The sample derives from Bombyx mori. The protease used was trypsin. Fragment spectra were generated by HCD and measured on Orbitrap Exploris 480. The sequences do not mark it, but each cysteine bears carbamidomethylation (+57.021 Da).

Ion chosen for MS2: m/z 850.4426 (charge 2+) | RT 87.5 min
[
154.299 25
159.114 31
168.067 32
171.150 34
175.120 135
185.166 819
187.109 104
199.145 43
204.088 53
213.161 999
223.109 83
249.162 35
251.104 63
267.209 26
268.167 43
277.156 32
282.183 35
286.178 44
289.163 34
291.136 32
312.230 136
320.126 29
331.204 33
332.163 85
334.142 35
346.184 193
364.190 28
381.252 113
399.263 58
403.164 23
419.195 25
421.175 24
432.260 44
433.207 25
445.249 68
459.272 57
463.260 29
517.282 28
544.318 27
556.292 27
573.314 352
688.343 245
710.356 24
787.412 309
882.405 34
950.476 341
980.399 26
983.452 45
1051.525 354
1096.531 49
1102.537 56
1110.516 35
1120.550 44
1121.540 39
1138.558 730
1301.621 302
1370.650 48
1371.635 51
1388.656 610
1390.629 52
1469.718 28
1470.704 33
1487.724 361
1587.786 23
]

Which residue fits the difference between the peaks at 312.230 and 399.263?
Spacing 87.033 -> serine (S), residue mass 87.032.

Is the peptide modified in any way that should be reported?
None to report.

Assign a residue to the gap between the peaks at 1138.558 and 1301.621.
Difference 163.063, in line with tyrosine (Y) (residue mass 163.063).

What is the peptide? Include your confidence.
IVVSYSTYVDNIGNR
Estimated confidence: 99%
Also possible: n/a

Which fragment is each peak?
175.120 [y1] | 289.163 [y2] | 346.184 [y3] | 459.272 [y4] | 573.314 [y5] | 688.343 [y6] | 787.412 [y7] | 950.476 [y8] | 1051.525 [y9] | 1138.558 [y10] | 1301.621 [y11] | 1388.656 [y12] | 1487.724 [y13] | 213.161 [b2] | 312.230 [b3] | 399.263 [b4] | 556.292 [y5-NH3] | 1120.550 [y10-H2O] | 1121.540 [y10-NH3] | 1370.650 [y12-H2O] | 1371.635 [y12-NH3] | 1469.718 [y13-H2O] | 1470.704 [y13-NH3] | 381.252 [b4-H2O] | 544.318 [b5-H2O] | 185.166 [a2] | 159.114 [internal VS-CO] | 171.150 [internal VV-CO] | 187.109 [internal VS] | 199.145 [internal VV] | 223.109 [internal SY-CO] | 251.104 [internal SY] | 268.167 [internal VVS-H2O] | 286.178 [internal VVS] | 364.190 [internal TYV]